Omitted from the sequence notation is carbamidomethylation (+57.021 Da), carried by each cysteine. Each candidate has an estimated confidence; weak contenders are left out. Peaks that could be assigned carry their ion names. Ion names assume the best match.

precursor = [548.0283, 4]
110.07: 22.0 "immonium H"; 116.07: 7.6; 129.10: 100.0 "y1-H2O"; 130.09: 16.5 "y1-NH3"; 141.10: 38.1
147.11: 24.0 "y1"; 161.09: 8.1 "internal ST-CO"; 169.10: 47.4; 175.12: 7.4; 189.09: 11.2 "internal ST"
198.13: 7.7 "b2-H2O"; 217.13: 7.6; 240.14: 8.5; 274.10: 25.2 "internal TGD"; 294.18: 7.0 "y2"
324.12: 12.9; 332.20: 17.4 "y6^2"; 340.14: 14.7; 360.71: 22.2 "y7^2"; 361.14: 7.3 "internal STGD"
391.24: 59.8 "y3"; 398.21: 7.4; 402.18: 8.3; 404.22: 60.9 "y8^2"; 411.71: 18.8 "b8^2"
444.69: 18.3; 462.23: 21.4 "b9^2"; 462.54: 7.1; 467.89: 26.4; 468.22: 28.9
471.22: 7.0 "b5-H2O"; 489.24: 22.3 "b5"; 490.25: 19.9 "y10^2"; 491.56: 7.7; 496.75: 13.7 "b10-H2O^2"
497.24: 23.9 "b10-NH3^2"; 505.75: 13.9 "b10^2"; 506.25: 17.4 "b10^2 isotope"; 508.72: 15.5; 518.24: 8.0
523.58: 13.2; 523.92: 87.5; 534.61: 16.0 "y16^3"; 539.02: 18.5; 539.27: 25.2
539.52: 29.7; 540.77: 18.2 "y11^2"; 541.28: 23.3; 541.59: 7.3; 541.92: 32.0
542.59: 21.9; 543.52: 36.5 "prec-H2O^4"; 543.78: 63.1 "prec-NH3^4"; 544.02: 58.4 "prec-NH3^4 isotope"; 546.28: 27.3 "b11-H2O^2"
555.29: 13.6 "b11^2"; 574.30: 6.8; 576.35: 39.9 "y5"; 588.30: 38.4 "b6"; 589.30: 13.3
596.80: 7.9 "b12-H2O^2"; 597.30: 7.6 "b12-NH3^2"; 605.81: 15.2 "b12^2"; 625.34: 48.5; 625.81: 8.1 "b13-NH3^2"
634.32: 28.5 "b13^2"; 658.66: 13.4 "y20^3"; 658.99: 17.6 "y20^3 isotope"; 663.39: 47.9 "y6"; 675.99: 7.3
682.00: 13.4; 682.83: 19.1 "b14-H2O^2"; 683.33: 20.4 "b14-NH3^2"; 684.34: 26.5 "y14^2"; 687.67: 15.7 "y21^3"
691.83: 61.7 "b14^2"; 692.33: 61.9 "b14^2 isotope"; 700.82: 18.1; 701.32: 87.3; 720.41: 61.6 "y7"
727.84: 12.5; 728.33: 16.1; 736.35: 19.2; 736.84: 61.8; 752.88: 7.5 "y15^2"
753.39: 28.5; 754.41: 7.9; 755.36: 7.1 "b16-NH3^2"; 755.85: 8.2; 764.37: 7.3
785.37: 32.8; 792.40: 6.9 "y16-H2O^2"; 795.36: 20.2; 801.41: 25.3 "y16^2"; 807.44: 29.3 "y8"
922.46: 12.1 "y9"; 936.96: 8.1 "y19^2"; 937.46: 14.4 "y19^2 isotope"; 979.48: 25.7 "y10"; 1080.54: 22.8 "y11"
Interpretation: KSTGDVPHTSVTGDSGSGKPFK
P(correct): 99%
PTMs: none; Elemental formula: C93H149N27O34; Calculated monoisotopic mass: 2188.0760 Da; Cleavages seen: 19 of 21; Protein: Ubiquitin carboxyl-terminal hydrolase 8 (USP8, P40818); Residues: 583-604; Precursor neutral mass: 2188.084 Da; Order not shown by the fragments: G4-D5, G18-K19

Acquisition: Organism(s): Homo sapiens. Proteins were subjected to digestion with trypsin. Fragmentation = HCD.